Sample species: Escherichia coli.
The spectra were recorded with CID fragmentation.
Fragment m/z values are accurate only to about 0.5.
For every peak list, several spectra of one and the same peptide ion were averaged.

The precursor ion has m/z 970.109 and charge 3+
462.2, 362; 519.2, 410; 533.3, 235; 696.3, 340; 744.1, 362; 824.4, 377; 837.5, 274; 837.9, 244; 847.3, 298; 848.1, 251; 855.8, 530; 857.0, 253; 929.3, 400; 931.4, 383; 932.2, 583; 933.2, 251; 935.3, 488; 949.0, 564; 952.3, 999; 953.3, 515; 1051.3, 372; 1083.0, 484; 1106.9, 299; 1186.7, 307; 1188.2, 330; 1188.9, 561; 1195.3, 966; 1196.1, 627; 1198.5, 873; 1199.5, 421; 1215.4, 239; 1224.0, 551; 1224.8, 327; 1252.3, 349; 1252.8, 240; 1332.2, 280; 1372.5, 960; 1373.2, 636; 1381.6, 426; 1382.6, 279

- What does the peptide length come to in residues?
  Length: 25 residues.

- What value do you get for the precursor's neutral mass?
  First m/z − 1.00728, then × 3: 2907.305 Da.

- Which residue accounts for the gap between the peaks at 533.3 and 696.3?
  That is a gap of 163.0, so it matches tyrosine (Y) (residue mass 163.1).

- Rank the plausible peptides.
  YQLNPQGMDTSNM(+15.99)DVFVQQYADTVK (confidence 95%); alternatively YQLNPQGM(+15.99)DTSNMDVFVQQYADTVK (confidence 5%)
The peaks do not settle the modification site.

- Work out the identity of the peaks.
  - 462.2: y4
- 519.2: b4
- 533.3: y5
- 696.3: y6
- 744.1: b6
- 824.4: y7
- 837.5: y14 2+
- 847.3: b15-H2O 2+ or b15-NH3 2+
- 855.8: b15 2+
- 929.3: b16 2+
- 931.4: y16 2+
- 932.2: b8
- 933.2: b8 13C
- 952.3: y8
- 953.3: y8 13C
- 1051.3: y9
- 1083.0: y19 2+
- 1106.9: b19 2+
- 1188.9: b20 2+
- 1195.3: y21 2+
- 1198.5: y10
- 1199.5: y10 13C
- 1215.4: b21-H2O 2+ or b21-NH3 2+
- 1224.0: b21 2+
- 1252.3: y22 2+
- 1332.2: b23 2+
- 1373.2: y24 2+
- 1381.6: b24 2+

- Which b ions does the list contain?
  b4, b6, b8, b15, b16, b19, b20, b21, b23 and b24.

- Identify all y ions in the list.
  y4, y5, y6, y7, y8, y9, y10, y14, y16, y19, y21, y22 and y24.

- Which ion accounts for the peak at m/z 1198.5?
  The ion y10 gives the peak at m/z 1198.5; it corresponds to the last 10 residues (FVQQYADTVK), charge 1+.

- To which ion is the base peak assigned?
  m/z 952.3 is assigned as y8, that is, the last 8 residues (QQYADTVK), charge 1+.